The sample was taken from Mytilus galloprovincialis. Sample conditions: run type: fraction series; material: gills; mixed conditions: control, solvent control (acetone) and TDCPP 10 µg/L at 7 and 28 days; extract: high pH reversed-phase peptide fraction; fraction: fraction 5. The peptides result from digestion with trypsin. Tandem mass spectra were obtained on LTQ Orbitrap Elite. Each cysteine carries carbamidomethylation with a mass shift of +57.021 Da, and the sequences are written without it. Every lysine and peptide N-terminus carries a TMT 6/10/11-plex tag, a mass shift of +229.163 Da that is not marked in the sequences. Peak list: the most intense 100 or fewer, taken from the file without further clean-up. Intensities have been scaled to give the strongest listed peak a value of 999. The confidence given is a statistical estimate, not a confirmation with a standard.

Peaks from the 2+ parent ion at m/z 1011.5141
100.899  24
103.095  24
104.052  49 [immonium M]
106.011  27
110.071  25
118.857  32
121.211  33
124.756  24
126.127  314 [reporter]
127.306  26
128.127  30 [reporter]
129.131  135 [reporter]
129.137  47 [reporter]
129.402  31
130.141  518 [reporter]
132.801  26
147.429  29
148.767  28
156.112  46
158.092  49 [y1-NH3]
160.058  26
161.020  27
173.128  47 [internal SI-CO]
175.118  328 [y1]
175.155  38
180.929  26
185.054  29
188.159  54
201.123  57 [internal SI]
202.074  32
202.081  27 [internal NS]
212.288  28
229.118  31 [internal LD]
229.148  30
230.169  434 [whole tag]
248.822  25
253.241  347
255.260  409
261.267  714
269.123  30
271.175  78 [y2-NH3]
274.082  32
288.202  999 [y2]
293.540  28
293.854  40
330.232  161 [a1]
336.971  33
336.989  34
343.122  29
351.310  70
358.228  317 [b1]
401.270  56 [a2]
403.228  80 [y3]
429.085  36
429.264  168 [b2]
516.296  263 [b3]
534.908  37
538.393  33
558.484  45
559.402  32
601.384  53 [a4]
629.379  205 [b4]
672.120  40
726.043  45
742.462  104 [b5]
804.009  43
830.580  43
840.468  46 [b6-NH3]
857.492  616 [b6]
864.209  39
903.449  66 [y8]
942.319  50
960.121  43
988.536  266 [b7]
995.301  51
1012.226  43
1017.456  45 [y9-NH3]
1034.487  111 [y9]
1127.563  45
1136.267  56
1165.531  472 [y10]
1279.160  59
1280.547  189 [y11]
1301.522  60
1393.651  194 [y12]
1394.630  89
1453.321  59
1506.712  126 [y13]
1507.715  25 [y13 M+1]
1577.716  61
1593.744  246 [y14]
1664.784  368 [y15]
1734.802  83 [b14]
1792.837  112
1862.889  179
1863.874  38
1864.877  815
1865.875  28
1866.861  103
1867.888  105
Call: QASILDMMNSAVEDLR, 50%; alternatively QASILDMMNSAVEDIR, 50%
Measured neutral mass: 2021.014 Da